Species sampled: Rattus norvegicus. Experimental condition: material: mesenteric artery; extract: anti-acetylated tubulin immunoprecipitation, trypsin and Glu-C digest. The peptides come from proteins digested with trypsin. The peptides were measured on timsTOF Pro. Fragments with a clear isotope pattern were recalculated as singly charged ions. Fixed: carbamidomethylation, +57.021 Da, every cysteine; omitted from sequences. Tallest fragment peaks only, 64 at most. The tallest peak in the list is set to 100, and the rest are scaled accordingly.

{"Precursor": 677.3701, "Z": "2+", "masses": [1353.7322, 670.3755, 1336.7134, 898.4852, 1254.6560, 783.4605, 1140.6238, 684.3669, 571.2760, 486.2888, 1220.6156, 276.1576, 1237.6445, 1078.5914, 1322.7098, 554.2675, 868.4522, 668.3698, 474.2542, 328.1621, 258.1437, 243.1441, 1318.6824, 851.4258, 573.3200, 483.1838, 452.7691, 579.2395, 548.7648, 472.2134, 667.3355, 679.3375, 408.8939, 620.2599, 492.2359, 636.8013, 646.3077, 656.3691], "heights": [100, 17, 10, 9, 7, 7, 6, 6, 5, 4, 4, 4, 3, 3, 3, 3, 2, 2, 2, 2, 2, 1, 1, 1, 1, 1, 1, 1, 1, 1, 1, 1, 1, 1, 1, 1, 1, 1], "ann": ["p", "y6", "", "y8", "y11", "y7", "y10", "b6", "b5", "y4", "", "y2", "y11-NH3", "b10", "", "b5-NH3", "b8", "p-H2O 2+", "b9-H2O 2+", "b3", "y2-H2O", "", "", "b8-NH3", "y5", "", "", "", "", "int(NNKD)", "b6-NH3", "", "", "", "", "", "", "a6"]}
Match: VNNKDLPSPIEK - secure
Modified residues: none; Formula: C59H100N16O20; Bonds covered: 9 of 11; Measured neutral mass: 1352.726 Da